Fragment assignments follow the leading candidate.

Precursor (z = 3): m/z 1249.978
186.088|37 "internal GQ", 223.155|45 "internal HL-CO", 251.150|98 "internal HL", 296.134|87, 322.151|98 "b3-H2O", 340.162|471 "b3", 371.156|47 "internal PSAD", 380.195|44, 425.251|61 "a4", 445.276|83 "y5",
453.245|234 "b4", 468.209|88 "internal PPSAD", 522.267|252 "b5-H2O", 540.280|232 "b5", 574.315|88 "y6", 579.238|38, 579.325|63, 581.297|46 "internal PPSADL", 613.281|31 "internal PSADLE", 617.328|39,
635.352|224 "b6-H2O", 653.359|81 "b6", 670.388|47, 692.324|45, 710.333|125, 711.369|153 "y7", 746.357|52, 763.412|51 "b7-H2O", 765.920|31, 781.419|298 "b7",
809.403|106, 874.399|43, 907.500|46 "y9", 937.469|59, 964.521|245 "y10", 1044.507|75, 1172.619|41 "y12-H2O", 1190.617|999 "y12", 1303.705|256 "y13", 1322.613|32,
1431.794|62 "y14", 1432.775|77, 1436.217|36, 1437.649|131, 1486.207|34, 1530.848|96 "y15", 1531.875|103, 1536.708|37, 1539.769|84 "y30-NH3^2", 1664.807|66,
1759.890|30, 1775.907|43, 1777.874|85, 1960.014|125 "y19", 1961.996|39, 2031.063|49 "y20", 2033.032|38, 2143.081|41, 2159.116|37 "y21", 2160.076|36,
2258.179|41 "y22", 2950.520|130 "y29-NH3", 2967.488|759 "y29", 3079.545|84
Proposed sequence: TTHLSIQPPSADLEVQAGQEDVKLPEGPVHEGAGLK
Assignment confidence: 99%
Calculated mass: 3746.9115 Da; Explained intensity: 76%; Bond coverage: 18 of 35; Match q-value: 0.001; Protein: Protein AHNAK2 (AHNAK2, Q8IVF2); Taxon: Homo sapiens; Observed mass: 3746.912 Da; Order not fixed by the main ion series: T1-H3, P8-E14, G18-D21, P25-E26, P28-V29, G32-K36

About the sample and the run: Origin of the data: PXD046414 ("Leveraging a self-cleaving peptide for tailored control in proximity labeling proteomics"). Sample origin: Homo sapiens. Experimental condition: material: cells; extract: streptavidin pull-down of biotinylated proteins. Digestion of the proteins employed trypsin. MS instrument: Q Exactive HF. Multiply charged fragments may be listed at their singly charged m/z, since the data were charge-deconvoluted.